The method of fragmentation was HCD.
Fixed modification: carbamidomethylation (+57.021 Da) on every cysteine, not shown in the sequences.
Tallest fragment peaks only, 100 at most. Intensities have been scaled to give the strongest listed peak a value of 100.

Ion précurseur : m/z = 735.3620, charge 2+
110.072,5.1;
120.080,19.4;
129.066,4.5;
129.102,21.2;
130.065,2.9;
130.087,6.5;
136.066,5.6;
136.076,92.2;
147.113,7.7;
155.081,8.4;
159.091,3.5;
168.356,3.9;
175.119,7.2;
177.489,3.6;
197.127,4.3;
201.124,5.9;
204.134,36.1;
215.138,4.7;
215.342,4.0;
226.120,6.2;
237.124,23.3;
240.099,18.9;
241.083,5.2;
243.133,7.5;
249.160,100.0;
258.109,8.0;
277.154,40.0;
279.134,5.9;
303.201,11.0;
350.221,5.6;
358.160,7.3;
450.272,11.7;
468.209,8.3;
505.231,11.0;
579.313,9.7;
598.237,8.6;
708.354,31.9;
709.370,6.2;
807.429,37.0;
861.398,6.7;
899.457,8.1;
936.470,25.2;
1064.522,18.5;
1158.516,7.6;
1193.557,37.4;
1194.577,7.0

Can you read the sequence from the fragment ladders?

Precursor m/z 735.3620 at 2+ works out to 1468.709 Da neutral mass.

y ladder as read from the C-terminus, with water plus a proton (19.018) as the base:
y1 147.113: +128.095 = K
y2 204.134: +57.021 = G
y3 303.201: +99.067 = V
y4 450.272: +147.071 = F
y5 579.313: +129.041 = E
y6 708.354: +129.041 = E
y7 807.429: +99.075 = V
y8 936.470: +129.041 = E
y9 1064.522: +128.052 = Q
y10 1193.557: +129.035 = E
Subtracting the last y ion from MH+: 276.16 = perhaps L/I + Y (order unknown)

These steps get as far as (276.16 Da)EQEVEEFVGK, leaving the gaps open.

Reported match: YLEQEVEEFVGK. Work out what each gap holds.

Gap 276.16 -> YL (276.147)
The whole peptide comes to 1468.709 Da, against 1468.709 measured.

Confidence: 99%
Ion assignments:
y1 147.113
y2 204.134
y3 303.201
y4 450.272
y5 579.313
y6 708.354
y7 807.429
y8 936.470
y9 1064.522
y10 1193.557
b2 277.154
y1-18 129.102
y1-17 130.087
a2 249.160
int(LE-28) 215.138
int(EQ-18) 240.099
int(LE) 243.133
int(EQ) 258.109
int(EVE) 358.160
int(VEEF) 505.231
immonium F 120.080
immonium Y 136.076